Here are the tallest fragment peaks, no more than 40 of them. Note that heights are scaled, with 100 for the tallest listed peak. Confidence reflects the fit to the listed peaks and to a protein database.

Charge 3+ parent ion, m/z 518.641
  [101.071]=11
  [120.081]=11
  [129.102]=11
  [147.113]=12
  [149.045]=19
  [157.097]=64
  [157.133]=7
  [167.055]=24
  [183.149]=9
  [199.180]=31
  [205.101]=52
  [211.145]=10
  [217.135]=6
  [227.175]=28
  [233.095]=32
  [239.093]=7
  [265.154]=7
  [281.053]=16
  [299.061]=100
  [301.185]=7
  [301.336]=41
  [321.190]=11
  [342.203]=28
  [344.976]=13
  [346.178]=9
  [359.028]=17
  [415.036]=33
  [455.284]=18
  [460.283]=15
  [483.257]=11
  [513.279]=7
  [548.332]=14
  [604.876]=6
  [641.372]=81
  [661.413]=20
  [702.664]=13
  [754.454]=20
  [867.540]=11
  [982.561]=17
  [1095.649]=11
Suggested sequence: TMLLLDILPSRGPK 0.99
PTMs: none
Calculated monoisotopic mass: 1552.9011 Da
Backbone bonds with an ion: 9 of 13
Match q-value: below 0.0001
Taxon: Mus musculus
Observed mass: 1552.901 Da
Residues whose order the peaks leave open: T1-M2, P9-R11, G12-P13
Fragment assignments: 641.372: y6; 205.101: a2; 233.095: b2; 342.203: LLD internal; 754.454: y7; 661.413: y12^2+; 455.284: LLLD internal; 982.561: y9; 548.332: y10^2+; 147.113: y1; 867.540: y8; 1095.649: y10; 321.190: y6^2+; 129.102: y1-H2O; 346.178: b3; 301.185: y3; 604.876: y11^2+

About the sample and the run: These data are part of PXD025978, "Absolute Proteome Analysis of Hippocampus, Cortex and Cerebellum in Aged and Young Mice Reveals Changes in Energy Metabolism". Material from Mus musculus was analysed. Experimental condition: strain: C57BL/10J; extract: SDS lysate, MED FASP LysC and trypsin digest. Protein cleavage by trypsin. Spectra were acquired by HCD fragmentation; the instrument was Q Exactive HF.